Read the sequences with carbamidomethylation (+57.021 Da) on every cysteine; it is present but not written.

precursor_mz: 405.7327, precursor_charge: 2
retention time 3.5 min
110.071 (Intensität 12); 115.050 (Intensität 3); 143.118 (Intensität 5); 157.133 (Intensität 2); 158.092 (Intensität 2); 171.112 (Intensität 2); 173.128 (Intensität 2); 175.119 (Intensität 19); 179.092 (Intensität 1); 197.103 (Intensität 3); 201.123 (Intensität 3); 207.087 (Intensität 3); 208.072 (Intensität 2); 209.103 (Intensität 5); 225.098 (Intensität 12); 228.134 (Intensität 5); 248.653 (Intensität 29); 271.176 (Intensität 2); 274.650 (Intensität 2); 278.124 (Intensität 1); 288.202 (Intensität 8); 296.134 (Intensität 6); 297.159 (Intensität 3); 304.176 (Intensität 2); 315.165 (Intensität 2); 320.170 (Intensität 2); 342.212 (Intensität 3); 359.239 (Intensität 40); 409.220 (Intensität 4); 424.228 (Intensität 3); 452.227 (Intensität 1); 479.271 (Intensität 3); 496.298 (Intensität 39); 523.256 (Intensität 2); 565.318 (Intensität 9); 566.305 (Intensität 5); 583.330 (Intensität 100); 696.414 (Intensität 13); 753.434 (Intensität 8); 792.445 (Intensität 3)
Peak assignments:
  175.119 y1
  288.202 y2
  359.239 y3
  496.298 y4
  248.653 y4²⁺
  583.330 y5
  696.414 y6
  753.434 y7
  115.050 b2
  228.134 b3
  315.165 b4
  452.227 b5
  523.256 b6
  158.092 y1-NH3
  271.176 y2-NH3
  342.212 y3-NH3
  479.271 y4-NH3
  565.318 y5-H2O
  566.305 y5-NH3
  297.159 b4-H2O
  424.228 a5
  143.118 internal GL-CO
  171.112 internal GL
  173.128 internal LS-CO
  197.103 internal SH-CO
  201.123 internal LS
  207.087 internal SH-H2O
  209.103 internal HA
  225.098 internal SH
  278.124 internal SHA-H2O
  296.134 internal SHA
  409.220 internal LSHA
  110.071 immonium H
Matches: {"GGLSHALR": "99%"}
Modifications: none
Calculated mass: 809.4508 Da
Mass error: +0.1 ppm
Explained intensity: 96%
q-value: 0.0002
Neutral mass: 809.451 Da
Order not fixed by the main ion series: none

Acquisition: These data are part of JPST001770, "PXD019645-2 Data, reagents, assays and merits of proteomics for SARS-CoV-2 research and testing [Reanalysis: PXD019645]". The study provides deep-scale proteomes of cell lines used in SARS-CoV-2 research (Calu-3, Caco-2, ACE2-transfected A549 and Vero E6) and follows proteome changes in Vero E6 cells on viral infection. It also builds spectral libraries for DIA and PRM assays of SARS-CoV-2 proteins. The proteins were cleaved with trypsin. Run on Orbitrap Fusion Lumos.